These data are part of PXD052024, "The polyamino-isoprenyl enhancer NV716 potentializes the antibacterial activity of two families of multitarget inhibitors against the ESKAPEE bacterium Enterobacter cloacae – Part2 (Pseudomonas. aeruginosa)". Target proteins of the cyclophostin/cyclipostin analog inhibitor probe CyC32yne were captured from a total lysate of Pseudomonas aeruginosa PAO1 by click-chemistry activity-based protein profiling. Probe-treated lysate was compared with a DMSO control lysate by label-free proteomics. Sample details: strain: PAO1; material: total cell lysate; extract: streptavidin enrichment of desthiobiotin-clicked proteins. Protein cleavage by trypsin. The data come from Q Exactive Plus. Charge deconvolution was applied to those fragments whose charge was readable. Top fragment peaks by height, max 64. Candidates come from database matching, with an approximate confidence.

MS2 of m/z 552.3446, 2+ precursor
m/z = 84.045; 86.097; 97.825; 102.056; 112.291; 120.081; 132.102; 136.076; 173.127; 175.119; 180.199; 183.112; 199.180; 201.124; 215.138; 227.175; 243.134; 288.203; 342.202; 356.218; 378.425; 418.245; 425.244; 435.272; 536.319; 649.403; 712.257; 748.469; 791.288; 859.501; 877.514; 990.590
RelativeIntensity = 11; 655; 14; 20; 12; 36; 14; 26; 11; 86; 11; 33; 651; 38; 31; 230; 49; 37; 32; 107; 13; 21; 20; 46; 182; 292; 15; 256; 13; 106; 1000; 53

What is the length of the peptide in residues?
9 residues.

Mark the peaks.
{"y1": 175.119, "y2": 288.203, "y3": 435.272, "y4": 536.319, "y5": 649.403, "y6": 748.469, "y7": 877.514, "y8": 990.590, "b2": 227.175, "b3": 356.218, "y3-NH3": 418.245, "y7-H2O": 859.501, "a2": 199.180, "internal-LT": 215.138, "internal-IE": 243.134, "internal-IEV": 342.202, "immonium E-H2O": 84.045, "immonium L/I": 86.097, "immonium E": 102.056, "immonium F": 120.081}

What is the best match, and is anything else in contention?
LIEVLTFLR 99%